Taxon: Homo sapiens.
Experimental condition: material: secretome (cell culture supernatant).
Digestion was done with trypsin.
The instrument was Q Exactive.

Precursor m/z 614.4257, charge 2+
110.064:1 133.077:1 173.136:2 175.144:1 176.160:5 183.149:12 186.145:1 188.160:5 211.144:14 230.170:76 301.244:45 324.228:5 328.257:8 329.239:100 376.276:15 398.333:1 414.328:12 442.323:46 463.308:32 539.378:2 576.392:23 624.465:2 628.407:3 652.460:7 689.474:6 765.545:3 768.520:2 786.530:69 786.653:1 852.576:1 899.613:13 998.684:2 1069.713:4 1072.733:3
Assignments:
y1: 376.276
y2: 463.308
y3: 576.392
y4: 689.474
y5: 786.530
y6: 899.613
b1: 329.239
b2: 442.323
b3: 539.378
b4: 652.460
b5: 765.545
b6: 852.576
y5-H2O: 768.520
a1: 301.244
a2: 414.328
a4: 624.465
int. IP-CO: 183.149
int. IP: 211.144
int. IPI: 324.228
tag ion: 230.170
Candidates:
* (+229.16)-VIPIISK(+229.16), probable, 95%
PTMs: a TMT 6/10/11-plex tag on the N-terminus and a TMT 6/10/11-plex tag on K7; Theoretical neutral mass: 1226.8368 Da; Bonds covered: 6 of 6; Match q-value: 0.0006; Neutral mass: 1226.837 Da; Order not shown by the fragments: none